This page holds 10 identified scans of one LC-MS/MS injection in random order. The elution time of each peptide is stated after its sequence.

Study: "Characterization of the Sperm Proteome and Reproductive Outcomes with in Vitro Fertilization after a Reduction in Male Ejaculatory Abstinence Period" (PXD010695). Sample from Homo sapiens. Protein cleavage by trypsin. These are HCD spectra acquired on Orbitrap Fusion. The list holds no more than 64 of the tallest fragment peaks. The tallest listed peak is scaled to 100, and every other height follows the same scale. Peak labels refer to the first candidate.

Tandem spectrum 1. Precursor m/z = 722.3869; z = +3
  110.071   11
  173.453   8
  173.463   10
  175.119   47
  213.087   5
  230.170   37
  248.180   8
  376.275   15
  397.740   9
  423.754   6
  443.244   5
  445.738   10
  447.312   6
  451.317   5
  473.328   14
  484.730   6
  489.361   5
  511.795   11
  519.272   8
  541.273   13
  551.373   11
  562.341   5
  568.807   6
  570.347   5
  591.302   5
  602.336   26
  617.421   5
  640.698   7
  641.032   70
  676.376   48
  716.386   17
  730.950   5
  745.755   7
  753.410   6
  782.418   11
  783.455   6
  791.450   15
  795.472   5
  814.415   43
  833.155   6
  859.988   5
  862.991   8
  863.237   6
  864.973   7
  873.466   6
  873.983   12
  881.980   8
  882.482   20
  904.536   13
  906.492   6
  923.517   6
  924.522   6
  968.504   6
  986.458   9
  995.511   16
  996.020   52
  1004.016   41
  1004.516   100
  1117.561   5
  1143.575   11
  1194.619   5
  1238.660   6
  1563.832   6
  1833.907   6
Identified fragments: y12+++ = 641.032, b13++ = 996.020, y9++ = 676.376, y1 = 175.119, b5 = 814.415, intact tag = 230.170, b3 = 602.336, precursor-H2O+++ = 716.386, y6++ = 511.795, y11++ = 782.418, b8 = 1143.575, y4++ = 397.740, b11++ = 864.973, y5-NH3 = 906.492, y5 M+1 = 924.522, y11 = 1563.832, y5 = 923.517, y8 = 1238.660, int(DK[TMT6plex]P) = 570.347
Candidate: [Acetyl]-SDK[TMT6plex]PDLSEVEK[TMT6plex]FDR
ID confidence: 99%
Recorded at 24.8 min

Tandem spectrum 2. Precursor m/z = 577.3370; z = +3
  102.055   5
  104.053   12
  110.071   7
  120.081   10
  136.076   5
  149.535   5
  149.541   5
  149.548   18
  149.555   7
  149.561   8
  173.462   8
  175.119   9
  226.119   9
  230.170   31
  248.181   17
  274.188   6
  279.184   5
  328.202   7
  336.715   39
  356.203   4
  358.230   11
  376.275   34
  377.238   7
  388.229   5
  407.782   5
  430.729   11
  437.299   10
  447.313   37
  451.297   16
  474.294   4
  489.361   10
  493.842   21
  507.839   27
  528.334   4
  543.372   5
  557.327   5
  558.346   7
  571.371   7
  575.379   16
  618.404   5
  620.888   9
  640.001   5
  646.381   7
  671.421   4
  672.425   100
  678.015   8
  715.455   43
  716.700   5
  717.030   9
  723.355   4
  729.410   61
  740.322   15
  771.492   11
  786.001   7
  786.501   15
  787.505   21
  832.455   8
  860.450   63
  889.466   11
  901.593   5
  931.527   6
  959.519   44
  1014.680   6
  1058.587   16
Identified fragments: y4 = 672.425, b6 = 860.450, b5 = 729.410, b7 = 959.519, y4++ = 336.715, y2 = 447.313, y1 = 376.275, intact tag = 230.170, b8 = 1058.587, imm. M = 104.053, b1 = 358.230, y5 = 771.492, int(PQ) = 226.119, a6 = 832.455, y4-NH3++ = 328.202, y3-NH3 = 558.346, a7 = 931.527, b3 = 528.334
Candidate: [TMT6plex]-QLGSNMVVPQAK[TMT6plex]
ID confidence: 99%
Recorded at 22.5 min

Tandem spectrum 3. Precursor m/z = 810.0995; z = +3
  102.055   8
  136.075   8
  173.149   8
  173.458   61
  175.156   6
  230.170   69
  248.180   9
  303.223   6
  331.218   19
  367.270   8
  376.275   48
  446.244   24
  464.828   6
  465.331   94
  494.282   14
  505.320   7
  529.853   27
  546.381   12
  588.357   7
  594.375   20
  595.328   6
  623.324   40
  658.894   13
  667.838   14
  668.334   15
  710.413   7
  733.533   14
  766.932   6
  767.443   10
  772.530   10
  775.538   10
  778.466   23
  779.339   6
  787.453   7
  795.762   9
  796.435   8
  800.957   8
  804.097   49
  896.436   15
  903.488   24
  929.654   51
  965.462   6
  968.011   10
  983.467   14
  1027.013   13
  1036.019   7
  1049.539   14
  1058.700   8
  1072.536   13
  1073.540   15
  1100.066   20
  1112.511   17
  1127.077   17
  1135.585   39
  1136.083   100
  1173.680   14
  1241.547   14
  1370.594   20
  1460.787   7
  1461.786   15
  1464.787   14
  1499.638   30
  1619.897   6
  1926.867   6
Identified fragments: y4++ = 465.331, intact tag = 230.170, y4 = 929.654, precursor-H2O+++ = 804.097, y1 = 376.275, b3 = 623.324, b10 = 1499.638, y5++ = 529.853, y11++ = 903.488, b9 = 1370.594, y6++ = 594.375, b1 = 331.218, b7 = 1112.511, b5 = 896.436, y13++ = 1049.539, y2 = 733.533, b6 = 983.467, b8 = 1241.547, b2 = 494.282, b13++ = 1027.013, y7++ = 658.894, y12++ = 968.011, y5 = 1058.700, imm. E = 102.055, imm. Y = 136.075, y2++ = 367.270, y9++ = 766.932, b6-H2O = 965.462, a3 = 595.328, a1 = 303.223, y10 = 1619.897
Candidate: [TMT6plex]-TYEWSSEEEEPVK[TMT6plex]K[TMT6plex]
ID confidence: 99%
Recorded at 21.5 min

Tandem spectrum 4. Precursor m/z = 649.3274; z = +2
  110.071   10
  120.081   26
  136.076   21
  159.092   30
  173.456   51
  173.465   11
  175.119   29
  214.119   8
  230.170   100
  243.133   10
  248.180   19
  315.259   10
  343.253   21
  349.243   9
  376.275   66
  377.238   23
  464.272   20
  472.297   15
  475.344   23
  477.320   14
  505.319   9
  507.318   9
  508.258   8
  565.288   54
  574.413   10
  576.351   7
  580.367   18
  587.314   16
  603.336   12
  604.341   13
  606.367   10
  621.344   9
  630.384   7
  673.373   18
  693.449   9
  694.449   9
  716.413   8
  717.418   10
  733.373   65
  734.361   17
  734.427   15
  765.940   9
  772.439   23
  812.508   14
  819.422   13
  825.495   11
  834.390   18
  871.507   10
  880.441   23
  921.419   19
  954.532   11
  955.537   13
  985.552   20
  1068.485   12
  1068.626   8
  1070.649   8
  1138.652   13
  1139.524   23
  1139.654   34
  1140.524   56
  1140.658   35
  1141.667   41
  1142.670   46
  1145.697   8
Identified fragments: intact tag = 230.170, b5 = 733.373, y4 = 565.288, imm. W = 159.092, y1 = 175.119, imm. F = 120.081, b1 = 377.238, b6 = 880.441, b2 = 464.272, y8 = 921.419, y7 = 834.390, a1 = 349.243
Candidate: [TMT6plex]-FSPGDFWGR
ID confidence: 99%
Recorded at 31.0 min

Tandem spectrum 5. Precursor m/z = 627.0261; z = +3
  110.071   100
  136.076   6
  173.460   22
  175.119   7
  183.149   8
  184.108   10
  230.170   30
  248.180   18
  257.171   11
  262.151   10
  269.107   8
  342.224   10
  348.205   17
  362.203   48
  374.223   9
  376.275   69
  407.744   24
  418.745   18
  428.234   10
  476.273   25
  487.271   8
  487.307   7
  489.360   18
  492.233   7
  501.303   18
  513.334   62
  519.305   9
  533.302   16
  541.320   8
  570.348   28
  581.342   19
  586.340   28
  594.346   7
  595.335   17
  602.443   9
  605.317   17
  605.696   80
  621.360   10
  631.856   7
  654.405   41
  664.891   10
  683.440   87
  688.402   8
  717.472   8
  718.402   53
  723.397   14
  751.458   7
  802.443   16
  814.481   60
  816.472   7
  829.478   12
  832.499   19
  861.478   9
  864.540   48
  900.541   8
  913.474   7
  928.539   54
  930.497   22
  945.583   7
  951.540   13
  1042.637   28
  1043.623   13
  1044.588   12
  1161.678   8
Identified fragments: imm. H = 110.071, y4 = 683.440, precursor-CH4SO+++ = 605.696, y1 = 376.275, y2 = 513.334, y5 = 814.481, b6 = 928.539, b4 = 718.402, b6-CH4SO = 864.540, b4-CH4SO = 654.405, intact tag = 230.170, y6++ = 476.273, y5++ = 407.744, y8++ = 581.342, int(PLH) = 348.205, b3 = 605.317, b7++ = 533.302, y6 = 951.540, y2++ = 257.171, y4++ = 342.224, b2-CH4SO = 428.234, b3-CH4SO = 541.320, a6 = 900.541, int(HM) = 269.107, y8 = 1161.678, b2 = 492.233, b5-CH4SO = 751.458
Candidate: [TMT6plex]-M[Oxidation]DLLPLHMGLHK[TMT6plex]
ID confidence: 99%
Recorded at 25.5 min

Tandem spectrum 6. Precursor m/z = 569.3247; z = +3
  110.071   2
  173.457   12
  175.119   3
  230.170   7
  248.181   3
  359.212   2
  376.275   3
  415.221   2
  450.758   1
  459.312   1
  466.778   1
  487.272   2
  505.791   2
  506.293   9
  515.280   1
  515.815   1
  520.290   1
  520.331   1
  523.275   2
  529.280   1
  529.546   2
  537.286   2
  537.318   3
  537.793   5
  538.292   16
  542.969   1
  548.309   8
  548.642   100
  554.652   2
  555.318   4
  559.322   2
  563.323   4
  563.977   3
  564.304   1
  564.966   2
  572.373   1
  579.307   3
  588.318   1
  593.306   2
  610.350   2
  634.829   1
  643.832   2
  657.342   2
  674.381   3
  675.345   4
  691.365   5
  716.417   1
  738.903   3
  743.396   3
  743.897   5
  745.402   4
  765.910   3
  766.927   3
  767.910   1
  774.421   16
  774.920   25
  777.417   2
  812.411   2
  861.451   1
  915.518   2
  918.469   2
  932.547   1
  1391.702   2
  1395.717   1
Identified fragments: b5 = 774.421, intact tag = 230.170, precursor-H2O+++ = 563.323, b4 = 675.345, y11++ = 674.381, y1 = 175.119, y10++ = 610.350, b1 = 359.212, b4-H2O = 657.342, b7 = 918.469, y7-NH3 = 915.518, b2 = 487.272, y7 = 932.547, y3-NH3 = 572.373, b3 = 588.318, b6 = 861.451, y7++ = 466.778
Candidate: [TMT6plex]-EQTSVSGAQK[TMT6plex]GR
ID confidence: 99%
Recorded at 10.3 min

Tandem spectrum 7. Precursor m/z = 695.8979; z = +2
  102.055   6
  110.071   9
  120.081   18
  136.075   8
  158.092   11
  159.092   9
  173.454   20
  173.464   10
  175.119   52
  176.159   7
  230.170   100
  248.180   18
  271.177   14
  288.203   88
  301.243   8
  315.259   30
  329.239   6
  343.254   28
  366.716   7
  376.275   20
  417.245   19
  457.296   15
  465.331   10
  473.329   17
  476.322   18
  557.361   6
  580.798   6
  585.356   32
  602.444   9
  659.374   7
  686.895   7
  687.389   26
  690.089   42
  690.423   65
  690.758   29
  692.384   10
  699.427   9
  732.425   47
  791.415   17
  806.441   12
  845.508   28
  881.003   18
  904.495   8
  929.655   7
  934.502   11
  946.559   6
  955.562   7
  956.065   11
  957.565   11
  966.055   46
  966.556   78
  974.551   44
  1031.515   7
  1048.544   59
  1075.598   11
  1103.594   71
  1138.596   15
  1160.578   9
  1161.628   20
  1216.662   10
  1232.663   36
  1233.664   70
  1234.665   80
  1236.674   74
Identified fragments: intact tag = 230.170, y2 = 288.203, b7 = 1103.594, y8 = 1048.544, y1 = 175.119, b4 = 732.425, b6 = 974.551, b3 = 585.356, a1 = 315.259, b1 = 343.254, b5 = 845.508, precursor-NH3++ = 687.389, y3 = 417.245, imm. F = 120.081, b2 = 457.296, y2-NH3 = 271.177, y6 = 806.441, a7 = 1075.598, y7 = 934.502, y1-NH3 = 158.092, y5 = 659.374, y8-NH3 = 1031.515, precursor-H2O++ = 686.895, a6 = 946.559, a3 = 557.361, imm. E = 102.055
Candidate: [TMT6plex]-INQFIEEIR
ID confidence: 99%
Recorded at 31.7 min

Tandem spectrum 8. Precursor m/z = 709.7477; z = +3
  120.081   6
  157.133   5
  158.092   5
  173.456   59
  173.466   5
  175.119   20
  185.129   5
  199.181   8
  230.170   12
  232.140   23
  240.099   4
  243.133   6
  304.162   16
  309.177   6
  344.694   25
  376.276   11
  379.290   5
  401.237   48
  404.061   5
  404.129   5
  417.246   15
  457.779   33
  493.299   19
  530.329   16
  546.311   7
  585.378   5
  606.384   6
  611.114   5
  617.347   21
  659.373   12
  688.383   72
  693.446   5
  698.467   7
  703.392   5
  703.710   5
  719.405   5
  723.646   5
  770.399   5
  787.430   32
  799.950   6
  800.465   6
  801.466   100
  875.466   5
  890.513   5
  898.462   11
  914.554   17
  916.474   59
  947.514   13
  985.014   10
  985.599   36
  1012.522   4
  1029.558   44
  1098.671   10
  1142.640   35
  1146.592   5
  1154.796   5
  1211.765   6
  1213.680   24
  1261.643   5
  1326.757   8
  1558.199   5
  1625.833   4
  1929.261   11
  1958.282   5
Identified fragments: b6 = 801.466, b5 = 688.383, y7 = 916.474, y8 = 1029.558, y9 = 1142.640, y6 = 787.430, y10 = 1213.680, b4 = 617.347, y1 = 175.119, b7 = 914.554, y2 = 304.162, y4 = 530.329, y3 = 417.246, y5 = 659.373, intact tag = 230.170, y7-H2O = 898.462, b9 = 1098.671, y11 = 1326.757, b3 = 546.311, int(LE) = 243.133, b10 = 1211.765, y6-NH3 = 770.399, int(AL) = 185.129, int(AL-CO) = 157.133, y1-NH3 = 158.092, y8-NH3 = 1012.522
Candidate: [TMT6plex]-TSQAALLALLEQELIER
ID confidence: 99%
Recorded at 37.0 min

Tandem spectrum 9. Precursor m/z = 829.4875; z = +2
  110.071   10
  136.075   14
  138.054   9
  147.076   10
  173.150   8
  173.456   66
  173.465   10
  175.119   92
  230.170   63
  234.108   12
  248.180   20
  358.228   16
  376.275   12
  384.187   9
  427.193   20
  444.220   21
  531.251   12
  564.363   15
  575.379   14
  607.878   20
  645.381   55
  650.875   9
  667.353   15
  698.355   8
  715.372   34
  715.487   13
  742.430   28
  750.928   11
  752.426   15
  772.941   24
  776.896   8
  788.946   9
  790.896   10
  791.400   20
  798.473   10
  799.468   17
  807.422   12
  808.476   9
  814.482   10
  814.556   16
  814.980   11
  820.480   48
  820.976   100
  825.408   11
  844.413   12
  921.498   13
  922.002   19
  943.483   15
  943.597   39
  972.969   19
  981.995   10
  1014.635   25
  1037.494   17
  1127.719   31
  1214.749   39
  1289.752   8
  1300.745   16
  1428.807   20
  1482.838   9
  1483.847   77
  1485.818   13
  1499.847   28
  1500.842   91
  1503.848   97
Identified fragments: precursor-NH3++ = 820.976, y1 = 175.119, b10 = 1483.847, intact tag = 230.170, precursor-H2O++ = 820.480, b7 = 1214.749, b4 = 943.597, y7 = 715.372, b6 = 1127.719, b10++ = 742.430, b5 = 1014.635, y4 = 444.220, b7++ = 607.878, y4-NH3 = 427.193, b3 = 814.556, y10 = 1300.745, b1 = 358.228, y9 = 943.483, b6++ = 564.363, b2 = 715.487, y5 = 531.251, y8 = 844.413, y10++ = 650.875
Candidate: [TMT6plex]-QK[TMT6plex]VEALSPGDR
ID confidence: 99%
Recorded at 15.7 min

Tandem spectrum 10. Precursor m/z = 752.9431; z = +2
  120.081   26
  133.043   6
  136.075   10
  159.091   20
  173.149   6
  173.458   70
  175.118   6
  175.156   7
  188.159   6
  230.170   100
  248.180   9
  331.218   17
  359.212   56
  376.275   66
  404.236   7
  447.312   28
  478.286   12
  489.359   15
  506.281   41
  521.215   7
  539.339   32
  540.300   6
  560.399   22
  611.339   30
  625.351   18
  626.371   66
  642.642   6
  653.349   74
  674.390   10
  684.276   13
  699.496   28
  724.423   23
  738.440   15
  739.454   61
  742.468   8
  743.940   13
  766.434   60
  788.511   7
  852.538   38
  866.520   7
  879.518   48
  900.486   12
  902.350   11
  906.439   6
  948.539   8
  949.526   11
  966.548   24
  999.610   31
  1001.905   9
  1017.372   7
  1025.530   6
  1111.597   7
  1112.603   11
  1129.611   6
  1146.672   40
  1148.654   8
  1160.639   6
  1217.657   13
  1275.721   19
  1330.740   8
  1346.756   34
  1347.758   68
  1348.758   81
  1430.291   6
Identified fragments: intact tag = 230.170, b3 = 653.349, y3 = 626.371, y1 = 376.275, y4 = 739.454, b4 = 766.434, b1 = 359.212, b5 = 879.518, b2 = 506.281, y7 = 1146.672, y5 = 852.538, y2 = 539.339, y6 = 999.610, imm. F = 120.081, b6 = 966.548, a3 = 625.351, a1 = 331.218, a4 = 738.440, precursor-H2O++ = 743.940, a2 = 478.286, imm. Y = 136.075, b6-H2O = 948.539, b7-H2O = 1111.597, b7 = 1129.611
Candidate: [TMT6plex]-EFFILSYK[TMT6plex]
ID confidence: 99%
Recorded at 33.6 min